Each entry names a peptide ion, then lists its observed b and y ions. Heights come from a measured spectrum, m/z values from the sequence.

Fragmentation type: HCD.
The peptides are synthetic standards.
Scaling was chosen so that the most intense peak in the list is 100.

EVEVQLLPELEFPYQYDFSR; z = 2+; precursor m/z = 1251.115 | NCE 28
1690.77:100 [y13+],
811.46:72 [b7+],
698.37:64 [b6+],
1075.48:46 [y8+],
1222.55:28 [y9+],
358.16:21 [b3+],
585.29:17 [b5+],
1351.60:14 [y10+],
409.22:12 [y3+],
457.23:11 [b4+],
1803.86:10 [y14+],
687.31:10 [y5+],
229.12:9 [b2+],
845.89:9 [y13++],
524.25:7 [y4+],
1464.68:7 [y11+],
902.43:5 [y14++],
175.12:4 [y1+],
1279.68:4 [b11+],
262.15:3 [y2+],
1916.94:3 [y15+],
815.37:2 [y6+],
1150.64:2 [b10+],
1023.00:2 [y16++],
1426.75:2 [b12+],
1593.72:1 [y12+],
1037.55:1 [b9+],
978.43:1 [y7+]

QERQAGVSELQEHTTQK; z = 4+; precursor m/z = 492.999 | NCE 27
493.24:100 [b9++],
600.80:74 [y10++],
678.84:21 [y12++],
557.28:18 [y9++],
670.33:17 [b6+],
147.11:16 [y1+],
650.33:15 [y11++],
614.31:11 [y16+++],
614.33:11 [y5+],
743.37:10 [y6+],
571.30:8 [y15+++],
871.43:7 [y7+],
335.67:6 [b6++],
608.29:6 [b16+++],
414.21:6 [b3+],
436.22:5 [y7++],
984.51:4 [y8+],
400.87:4 [y10+++],
307.67:4 [y5++],
769.40:4 [b7+],
542.27:4 [b4+],
307.16:4 [b5++],
271.64:4 [b4++],
376.22:3 [y3+],
258.11:3 [b2+],
565.61:3 [b15+++]

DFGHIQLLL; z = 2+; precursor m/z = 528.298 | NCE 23
811.41:100 [b7+],
924.49:40 [b8+],
132.10:26 [y1+],
406.21:25 [b7++],
462.75:23 [b8++],
698.33:21 [b6+],
245.19:19 [y2+],
349.67:5 [b6++],
570.27:4 [b5+],
457.18:2 [b4+],
793.49:2 [y7+],
358.27:1 [y3+],
263.10:1 [b2+],
486.33:1 [y4+]

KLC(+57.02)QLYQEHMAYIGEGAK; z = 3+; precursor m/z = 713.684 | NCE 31
808.42:100 [y8+],
600.80:90 [b9++],
939.46:85 [y9+],
461.24:58 [y5+],
949.43:54 [y16++],
1063.52:50 [b8+],
275.17:50 [y3+],
147.11:49 [y1+],
737.38:46 [y7+],
701.83:46 [b11++],
783.37:38 [b12++],
538.76:33 [y10++],
574.32:32 [y6+],
748.85:31 [y13++],
1076.52:30 [y10+],
1005.97:28 [y17++],
1200.58:26 [b9+],
666.32:25 [b10++],
1205.56:22 [y11+],
806.42:20 [b6+],
805.39:19 [y14++],
643.36:17 [b5+],
218.15:17 [y2+],
242.19:15 [b2+],
868.42:15 [b14++],
404.21:13 [y4+],
1496.68:13 [y13+],
667.31:12 [y12++],
934.48:12 [b7+],
1333.62:11 [y12+],
961.45:11 [b16++],
869.42:10 [y15++],
932.94:9 [b15++],
530.28:7 [b4+],
839.91:7 [b13++],
603.28:6 [y11++],
1609.77:5 [y14+]